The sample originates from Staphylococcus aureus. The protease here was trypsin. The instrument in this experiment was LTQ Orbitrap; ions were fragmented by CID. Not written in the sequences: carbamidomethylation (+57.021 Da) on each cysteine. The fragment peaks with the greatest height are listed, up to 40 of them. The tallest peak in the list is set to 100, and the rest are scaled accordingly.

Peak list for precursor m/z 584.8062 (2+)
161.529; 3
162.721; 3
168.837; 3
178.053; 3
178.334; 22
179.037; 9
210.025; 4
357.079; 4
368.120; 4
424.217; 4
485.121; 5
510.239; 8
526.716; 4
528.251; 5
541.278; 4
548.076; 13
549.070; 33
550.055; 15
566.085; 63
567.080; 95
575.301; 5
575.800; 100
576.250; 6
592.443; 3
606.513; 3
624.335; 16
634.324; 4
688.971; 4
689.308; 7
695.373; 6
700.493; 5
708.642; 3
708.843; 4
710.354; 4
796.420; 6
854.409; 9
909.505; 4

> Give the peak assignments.
  424.217 y3 +YNK
  624.335 y5 +SI
  695.373 y6 +A
  796.420 y7 +T
  909.505 y8 +I
  528.251 b5-NH3
  575.800 p-H2O²⁺

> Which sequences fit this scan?
QMITASIYNK
Chance of being right: 99%

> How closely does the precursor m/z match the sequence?
The theoretical value, m/z 584.8052, yields a relative error of +1.8 ppm.

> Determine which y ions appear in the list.
y3, y5, y6, y7 and y8.

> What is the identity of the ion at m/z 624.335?
Ion: y5. m/z: 624.335. Corresponds to the last 5 residues (SIYNK), charge 1+.

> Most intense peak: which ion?
At m/z 575.800: p-H2O²⁺, corresponding to the whole peptide after loss of water.